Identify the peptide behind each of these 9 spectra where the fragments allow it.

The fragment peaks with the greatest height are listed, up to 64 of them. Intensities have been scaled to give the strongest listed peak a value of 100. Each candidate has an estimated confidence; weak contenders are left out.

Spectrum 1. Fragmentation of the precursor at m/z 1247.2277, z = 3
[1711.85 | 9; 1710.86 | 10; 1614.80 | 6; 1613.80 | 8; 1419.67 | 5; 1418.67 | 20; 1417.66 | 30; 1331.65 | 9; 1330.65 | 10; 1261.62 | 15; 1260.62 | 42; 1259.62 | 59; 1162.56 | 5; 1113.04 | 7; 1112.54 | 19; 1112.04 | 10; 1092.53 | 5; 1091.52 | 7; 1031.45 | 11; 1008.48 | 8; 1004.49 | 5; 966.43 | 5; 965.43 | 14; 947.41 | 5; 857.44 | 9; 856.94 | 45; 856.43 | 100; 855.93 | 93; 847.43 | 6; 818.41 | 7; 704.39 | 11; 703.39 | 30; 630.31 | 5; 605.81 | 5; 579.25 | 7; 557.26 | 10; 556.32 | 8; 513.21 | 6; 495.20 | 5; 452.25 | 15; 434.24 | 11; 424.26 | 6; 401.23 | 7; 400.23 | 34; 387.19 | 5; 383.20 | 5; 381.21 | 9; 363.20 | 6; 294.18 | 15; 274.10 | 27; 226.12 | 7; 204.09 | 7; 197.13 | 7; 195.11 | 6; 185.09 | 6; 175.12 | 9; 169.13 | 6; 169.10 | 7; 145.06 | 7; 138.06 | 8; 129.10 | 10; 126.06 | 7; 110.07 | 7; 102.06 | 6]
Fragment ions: no assignments
First choice: not identified
Observed mass: 3738.661 Da

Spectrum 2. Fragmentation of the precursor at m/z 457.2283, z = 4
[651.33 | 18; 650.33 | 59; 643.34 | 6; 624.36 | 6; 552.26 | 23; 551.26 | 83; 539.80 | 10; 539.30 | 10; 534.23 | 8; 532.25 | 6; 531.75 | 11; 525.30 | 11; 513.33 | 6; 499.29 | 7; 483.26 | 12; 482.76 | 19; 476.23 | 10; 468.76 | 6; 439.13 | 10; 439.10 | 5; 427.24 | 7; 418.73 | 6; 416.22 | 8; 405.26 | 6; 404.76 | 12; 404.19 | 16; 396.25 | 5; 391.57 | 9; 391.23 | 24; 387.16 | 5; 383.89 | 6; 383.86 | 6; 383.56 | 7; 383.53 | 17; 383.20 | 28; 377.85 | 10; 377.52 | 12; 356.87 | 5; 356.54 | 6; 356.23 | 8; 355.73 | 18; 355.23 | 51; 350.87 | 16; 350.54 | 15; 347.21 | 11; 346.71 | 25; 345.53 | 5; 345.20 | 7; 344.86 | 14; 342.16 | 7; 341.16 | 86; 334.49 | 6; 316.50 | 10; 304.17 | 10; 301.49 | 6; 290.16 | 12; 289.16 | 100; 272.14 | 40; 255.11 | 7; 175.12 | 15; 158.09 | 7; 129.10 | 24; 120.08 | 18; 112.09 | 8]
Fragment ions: no assignments
First choice: unidentified
Observed mass: 1824.884 Da

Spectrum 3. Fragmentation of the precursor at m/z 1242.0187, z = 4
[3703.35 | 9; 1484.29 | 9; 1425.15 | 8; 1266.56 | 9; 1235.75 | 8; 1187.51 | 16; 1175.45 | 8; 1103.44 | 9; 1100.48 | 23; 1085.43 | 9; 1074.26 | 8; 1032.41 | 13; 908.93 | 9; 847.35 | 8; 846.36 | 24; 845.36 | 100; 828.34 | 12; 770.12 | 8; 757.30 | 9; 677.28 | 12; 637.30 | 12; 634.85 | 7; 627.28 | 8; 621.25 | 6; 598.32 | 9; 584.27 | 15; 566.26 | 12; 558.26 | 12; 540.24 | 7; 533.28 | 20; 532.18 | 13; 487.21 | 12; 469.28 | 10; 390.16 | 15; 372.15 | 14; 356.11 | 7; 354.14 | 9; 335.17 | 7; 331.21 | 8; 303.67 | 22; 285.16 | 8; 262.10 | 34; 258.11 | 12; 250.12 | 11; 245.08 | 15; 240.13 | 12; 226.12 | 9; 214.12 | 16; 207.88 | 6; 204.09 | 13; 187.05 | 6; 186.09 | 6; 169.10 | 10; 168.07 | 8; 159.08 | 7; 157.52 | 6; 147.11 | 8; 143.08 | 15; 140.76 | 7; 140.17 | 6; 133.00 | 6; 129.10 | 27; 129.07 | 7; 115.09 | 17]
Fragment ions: no assignments
First choice: no reliable match
Observed mass: 4964.046 Da

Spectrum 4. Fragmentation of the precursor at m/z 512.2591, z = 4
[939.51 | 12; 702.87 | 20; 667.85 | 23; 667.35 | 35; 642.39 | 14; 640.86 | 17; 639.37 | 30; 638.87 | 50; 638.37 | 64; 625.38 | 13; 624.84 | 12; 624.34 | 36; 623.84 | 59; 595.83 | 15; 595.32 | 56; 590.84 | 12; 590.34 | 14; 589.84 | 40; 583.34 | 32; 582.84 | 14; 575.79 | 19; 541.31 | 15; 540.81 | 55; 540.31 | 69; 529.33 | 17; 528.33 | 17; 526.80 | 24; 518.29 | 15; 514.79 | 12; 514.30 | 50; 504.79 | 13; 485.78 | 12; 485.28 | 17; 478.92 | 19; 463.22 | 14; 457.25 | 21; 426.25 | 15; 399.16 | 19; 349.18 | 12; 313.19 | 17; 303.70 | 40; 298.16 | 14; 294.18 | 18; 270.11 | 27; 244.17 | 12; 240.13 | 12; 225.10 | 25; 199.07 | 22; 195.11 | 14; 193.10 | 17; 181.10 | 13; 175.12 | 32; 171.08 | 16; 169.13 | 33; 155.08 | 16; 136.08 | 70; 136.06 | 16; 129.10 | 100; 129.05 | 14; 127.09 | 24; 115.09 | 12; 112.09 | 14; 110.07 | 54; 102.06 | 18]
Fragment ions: no assignments
First choice: not identified
Observed mass: 2045.007 Da

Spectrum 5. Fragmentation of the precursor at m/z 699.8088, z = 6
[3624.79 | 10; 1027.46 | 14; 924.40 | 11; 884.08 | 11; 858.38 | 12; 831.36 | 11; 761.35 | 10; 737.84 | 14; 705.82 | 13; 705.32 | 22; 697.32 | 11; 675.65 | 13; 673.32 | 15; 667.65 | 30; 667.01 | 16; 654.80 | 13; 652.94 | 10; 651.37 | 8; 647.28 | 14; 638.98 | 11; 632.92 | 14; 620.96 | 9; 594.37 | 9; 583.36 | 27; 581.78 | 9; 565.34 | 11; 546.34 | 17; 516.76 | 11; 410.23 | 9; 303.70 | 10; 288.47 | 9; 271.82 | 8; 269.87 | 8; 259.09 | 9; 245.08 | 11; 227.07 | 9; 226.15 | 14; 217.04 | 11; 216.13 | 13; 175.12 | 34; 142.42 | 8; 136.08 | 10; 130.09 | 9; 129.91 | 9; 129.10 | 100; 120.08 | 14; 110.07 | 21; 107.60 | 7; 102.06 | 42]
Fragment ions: no assignments
First choice: none found
Observed mass: 4192.809 Da

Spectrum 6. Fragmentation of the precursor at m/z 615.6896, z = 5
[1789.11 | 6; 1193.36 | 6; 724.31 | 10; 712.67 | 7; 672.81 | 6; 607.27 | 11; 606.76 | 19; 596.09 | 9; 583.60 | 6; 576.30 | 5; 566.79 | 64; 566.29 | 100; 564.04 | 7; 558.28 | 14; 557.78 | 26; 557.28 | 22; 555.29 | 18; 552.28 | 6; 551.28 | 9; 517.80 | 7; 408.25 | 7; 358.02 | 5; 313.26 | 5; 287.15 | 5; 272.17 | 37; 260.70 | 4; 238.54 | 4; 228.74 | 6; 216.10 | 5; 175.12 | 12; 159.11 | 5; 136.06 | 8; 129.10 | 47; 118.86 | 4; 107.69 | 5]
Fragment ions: no assignments
First choice: no peptide assigned
Observed mass: 3073.412 Da

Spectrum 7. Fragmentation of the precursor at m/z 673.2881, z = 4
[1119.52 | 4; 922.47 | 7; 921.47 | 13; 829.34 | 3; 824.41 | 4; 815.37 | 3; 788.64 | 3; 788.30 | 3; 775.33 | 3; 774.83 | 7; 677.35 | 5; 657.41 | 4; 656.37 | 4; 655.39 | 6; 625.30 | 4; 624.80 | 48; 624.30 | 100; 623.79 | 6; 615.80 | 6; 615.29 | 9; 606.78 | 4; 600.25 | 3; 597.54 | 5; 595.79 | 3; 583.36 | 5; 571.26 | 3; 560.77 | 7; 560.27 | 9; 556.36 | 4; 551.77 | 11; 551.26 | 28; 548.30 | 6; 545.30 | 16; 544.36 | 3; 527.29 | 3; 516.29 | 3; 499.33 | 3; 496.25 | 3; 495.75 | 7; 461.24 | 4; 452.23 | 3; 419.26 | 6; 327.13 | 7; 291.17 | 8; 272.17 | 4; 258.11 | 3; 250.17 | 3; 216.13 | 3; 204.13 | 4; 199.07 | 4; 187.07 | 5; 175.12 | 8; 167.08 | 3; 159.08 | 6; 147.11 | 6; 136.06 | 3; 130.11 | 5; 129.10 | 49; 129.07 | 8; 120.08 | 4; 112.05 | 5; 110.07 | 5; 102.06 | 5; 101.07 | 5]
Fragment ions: no assignments
First choice: no confident match
Observed mass: 2689.123 Da

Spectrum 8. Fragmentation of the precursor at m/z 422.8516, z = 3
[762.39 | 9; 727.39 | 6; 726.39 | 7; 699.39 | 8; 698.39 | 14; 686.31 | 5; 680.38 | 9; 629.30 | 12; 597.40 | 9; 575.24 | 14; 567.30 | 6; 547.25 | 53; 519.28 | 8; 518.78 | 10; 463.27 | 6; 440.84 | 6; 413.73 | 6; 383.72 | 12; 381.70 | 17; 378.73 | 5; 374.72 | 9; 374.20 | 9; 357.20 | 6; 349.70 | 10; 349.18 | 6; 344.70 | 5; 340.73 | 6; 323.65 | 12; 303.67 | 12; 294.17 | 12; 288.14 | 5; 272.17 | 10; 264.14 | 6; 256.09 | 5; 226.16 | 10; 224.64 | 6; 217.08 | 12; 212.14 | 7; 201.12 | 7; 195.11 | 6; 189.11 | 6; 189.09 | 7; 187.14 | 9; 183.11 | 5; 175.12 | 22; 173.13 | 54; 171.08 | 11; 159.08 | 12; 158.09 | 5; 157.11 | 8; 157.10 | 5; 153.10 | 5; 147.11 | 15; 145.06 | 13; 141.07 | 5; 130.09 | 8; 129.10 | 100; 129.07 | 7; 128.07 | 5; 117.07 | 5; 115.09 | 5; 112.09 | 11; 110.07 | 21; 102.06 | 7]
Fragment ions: no assignments
First choice: not identified
Observed mass: 1265.533 Da

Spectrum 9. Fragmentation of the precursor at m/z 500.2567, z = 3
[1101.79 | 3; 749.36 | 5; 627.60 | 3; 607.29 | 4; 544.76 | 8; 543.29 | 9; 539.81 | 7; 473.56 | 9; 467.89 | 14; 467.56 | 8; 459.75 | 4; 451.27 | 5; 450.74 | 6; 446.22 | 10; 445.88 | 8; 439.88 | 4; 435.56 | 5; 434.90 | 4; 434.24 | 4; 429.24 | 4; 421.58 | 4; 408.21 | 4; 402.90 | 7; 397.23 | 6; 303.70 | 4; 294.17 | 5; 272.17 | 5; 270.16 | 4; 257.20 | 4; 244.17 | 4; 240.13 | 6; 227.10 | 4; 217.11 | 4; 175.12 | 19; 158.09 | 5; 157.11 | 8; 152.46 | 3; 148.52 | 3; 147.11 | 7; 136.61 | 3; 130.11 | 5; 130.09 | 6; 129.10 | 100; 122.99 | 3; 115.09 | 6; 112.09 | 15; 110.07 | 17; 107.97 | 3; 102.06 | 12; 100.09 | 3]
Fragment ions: no assignments
First choice: unassigned
Observed mass: 1497.748 Da

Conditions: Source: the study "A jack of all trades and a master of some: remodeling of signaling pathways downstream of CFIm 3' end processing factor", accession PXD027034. Sample origin: Homo sapiens. Instrument | Q Exactive HF. Fragment m/z values are accurate only to about 0.5.